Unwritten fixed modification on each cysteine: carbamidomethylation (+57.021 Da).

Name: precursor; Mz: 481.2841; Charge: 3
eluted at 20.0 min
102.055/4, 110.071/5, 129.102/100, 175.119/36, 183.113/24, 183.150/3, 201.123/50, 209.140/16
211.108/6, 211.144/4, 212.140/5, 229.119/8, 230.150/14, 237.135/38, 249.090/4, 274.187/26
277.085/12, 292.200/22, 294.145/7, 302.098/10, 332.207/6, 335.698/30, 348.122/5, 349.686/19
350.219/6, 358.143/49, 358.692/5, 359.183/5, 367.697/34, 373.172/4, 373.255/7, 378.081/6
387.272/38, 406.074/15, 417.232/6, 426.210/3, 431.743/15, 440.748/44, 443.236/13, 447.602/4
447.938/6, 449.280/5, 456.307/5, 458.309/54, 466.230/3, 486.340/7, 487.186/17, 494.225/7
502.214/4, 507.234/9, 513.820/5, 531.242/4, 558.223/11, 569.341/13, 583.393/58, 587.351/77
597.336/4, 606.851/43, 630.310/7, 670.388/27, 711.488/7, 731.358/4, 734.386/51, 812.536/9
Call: TKGEDVTKPLVVR
Probability: 99%
Close rivals: -
PTMs: none; Molecular formula: C63H112N18O20; Theoretical neutral mass: 1440.8300 Da; Mass error: +0.3 ppm; Intensity explained: 26%; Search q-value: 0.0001; Protein: Succinate--CoA ligase [ADP-forming] subunit beta (sucC1, D6B449); Protein's organism: Streptomyces albidoflavus; Neutral mass: 1440.830 Da; Order not shown by the fragments: G3-E4
Peaks accounted for: 175.119 (y1), 274.187 (y2), 373.255 (y3), 486.340 (y4), 583.393 (y5), 292.200 (y5 2+), 711.488 (y6), 812.536 (y7), 456.307 (y8 2+), 513.820 (y9 2+), 606.851 (y11 2+), 447.602 (y12 3+), 230.150 (b2), 531.242 (b5), 630.310 (b6), 731.358 (b7), 569.341 (y10-H2O 2+), 212.140 (b2-H2O), 302.098 (int GED), 102.055 (imm(E)), 447.938 (y12 3+ isotope)
Likely co-fragmented peptide: EVM[Oxidation]EALVR (2+, m/z 481.75): 229.119 (b2), 387.272 (y3), 458.309 (y4), 587.351 (y5), 734.386 (y6)

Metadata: The digest was prepared with trypsin. MS/MS on Orbitrap Exploris 480, fragmentation by HCD.